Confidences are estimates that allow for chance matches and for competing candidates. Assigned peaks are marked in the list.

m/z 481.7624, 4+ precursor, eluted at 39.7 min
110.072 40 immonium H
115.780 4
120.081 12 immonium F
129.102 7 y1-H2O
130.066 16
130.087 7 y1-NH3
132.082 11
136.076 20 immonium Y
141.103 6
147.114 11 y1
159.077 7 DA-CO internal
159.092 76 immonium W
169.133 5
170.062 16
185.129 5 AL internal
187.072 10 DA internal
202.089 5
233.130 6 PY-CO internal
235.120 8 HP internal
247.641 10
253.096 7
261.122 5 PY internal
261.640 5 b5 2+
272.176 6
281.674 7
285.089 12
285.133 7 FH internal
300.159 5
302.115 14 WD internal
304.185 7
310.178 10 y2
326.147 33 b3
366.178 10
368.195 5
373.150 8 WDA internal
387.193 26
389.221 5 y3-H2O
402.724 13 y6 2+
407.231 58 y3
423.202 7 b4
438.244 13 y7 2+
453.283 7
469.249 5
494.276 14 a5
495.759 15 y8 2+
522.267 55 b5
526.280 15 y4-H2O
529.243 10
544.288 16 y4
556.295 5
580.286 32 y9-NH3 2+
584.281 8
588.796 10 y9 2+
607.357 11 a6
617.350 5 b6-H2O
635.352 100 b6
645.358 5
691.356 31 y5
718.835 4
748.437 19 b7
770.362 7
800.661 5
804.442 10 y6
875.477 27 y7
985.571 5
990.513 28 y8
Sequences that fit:
* STHPVLIWDALFHPYK (prob. 99%)
Modifications: none; Explained intensity: 78%; Organism: Nitratidesulfovibrio vulgaris; Measured neutral mass: 1923.020 Da; Order taken from the database: S1-H3

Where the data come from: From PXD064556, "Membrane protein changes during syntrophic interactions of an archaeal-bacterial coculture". The study's record names Nitratidesulfovibrio vulgaris str. Hildenborough and Methanococcus maripaludis S2. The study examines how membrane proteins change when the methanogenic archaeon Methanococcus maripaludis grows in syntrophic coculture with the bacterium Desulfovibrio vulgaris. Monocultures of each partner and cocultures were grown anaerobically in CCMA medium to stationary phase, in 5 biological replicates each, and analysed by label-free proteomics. The sample: material: whole cells; medium: CCMA medium, anaerobic, 37 °C; time: stationary phase. Enzyme: trypsin. Measured on Orbitrap Exploris 480 (HCD).